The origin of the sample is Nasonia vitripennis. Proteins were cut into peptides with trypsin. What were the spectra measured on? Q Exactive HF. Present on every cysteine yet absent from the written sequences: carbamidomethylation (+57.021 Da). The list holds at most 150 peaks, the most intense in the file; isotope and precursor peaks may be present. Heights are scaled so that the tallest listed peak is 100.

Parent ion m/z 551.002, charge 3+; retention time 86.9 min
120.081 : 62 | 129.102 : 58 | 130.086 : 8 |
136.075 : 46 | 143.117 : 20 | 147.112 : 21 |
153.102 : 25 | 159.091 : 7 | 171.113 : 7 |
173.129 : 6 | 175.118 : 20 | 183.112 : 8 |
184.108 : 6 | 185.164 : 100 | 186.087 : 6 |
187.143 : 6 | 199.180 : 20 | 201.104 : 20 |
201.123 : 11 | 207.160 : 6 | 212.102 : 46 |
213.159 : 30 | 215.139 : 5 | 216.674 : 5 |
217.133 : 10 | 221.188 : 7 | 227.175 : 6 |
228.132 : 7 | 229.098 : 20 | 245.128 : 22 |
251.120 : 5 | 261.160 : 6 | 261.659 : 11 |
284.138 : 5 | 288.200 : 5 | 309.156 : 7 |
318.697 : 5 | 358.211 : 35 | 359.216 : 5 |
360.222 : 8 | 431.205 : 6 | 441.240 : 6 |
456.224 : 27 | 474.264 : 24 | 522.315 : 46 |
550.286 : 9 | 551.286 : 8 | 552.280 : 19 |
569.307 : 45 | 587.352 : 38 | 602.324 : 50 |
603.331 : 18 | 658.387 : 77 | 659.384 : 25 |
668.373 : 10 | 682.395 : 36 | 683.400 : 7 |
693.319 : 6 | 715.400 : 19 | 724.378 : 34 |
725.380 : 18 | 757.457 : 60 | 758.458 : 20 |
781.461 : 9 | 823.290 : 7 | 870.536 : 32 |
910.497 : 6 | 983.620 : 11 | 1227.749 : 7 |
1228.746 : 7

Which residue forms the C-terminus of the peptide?
It is lysine (K).

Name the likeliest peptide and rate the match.
LVPNPFIIVALNNVK, 99%

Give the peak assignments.
185.164 (a2) | 658.387 (y6) | 120.081 (imm(F)) | 757.457 (y7) | 129.102 (y1-H2O) | 569.307 (internal PNPFI) | 587.352 (y5) | 682.395 (internal PNPFII) | 358.211 (internal PFI) | 870.536 (y8) | 213.159 (b2) | 456.224 (internal PNPF) | 659.384 (y6 isotope) | 474.264 (y4) | 147.112 (y1) | 758.458 (y7 isotope) | 983.620 (y9) | 668.373 (b6) | 781.461 (b7) | 130.086 (y1-NH3) | 360.222 (y3) | 683.400 (internal PNPFII isotope) | 1228.746 (y11 isotope) | 309.156 (internal PNP) | 1227.749 (y11) | 359.216 (internal PFI isotope)

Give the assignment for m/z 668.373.
Peak at m/z 668.373, assigned b6: the first 6 residues (LVPNPF), charge 1+.

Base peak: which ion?
m/z 185.164 represents a2, namely the first 2 residues (LV), charge 1+, minus CO.

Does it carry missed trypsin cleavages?
None.

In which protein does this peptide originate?
Ras GTPase-activating protein 1 (A0A7M7Q9Z1), residues 509 to 523.